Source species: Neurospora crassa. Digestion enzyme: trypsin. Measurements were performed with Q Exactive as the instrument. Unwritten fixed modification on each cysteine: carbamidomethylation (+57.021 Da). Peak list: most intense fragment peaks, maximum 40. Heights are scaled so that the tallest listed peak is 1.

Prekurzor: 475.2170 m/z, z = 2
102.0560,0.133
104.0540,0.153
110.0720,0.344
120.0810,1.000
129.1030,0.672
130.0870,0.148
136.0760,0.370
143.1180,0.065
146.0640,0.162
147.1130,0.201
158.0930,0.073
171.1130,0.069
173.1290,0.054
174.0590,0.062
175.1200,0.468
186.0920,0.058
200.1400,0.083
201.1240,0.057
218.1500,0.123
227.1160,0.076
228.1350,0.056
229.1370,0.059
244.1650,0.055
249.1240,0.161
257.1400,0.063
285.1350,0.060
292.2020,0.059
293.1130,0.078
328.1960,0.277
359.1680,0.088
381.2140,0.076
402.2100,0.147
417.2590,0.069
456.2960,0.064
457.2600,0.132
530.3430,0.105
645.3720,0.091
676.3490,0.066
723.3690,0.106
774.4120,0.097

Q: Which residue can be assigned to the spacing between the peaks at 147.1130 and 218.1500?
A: Peak-to-peak difference 71.0370; matches alanine (A), residue mass 71.0371.

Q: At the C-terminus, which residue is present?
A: Lysine (K).

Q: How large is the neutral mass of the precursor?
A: From (m/z − 1.00728) × 2 we get 948.419 Da.

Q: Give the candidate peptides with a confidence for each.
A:
1. FEEYYAK (confidence 0.95)

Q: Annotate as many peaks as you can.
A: 102.0560 is Imm-E, 120.0810 is Imm-F, 129.1030 is y_1-H2O, 130.0870 is y_1-NH3, 136.0760 is Imm-Y, 147.1130 is y_1, 200.1400 is y_2-H2O, 201.1240 is y_2-NH3, 218.1500 is y_2, 249.1240 is a_2, 381.2140 is y_3

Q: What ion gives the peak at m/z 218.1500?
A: For m/z 218.1500, the assignment is y_2: the last 2 residues (AK), charge 1+.

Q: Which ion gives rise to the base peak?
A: At m/z 120.0810: Imm-F, corresponding to the immonium ion of phenylalanine.

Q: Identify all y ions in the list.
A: y1, y2 and y3.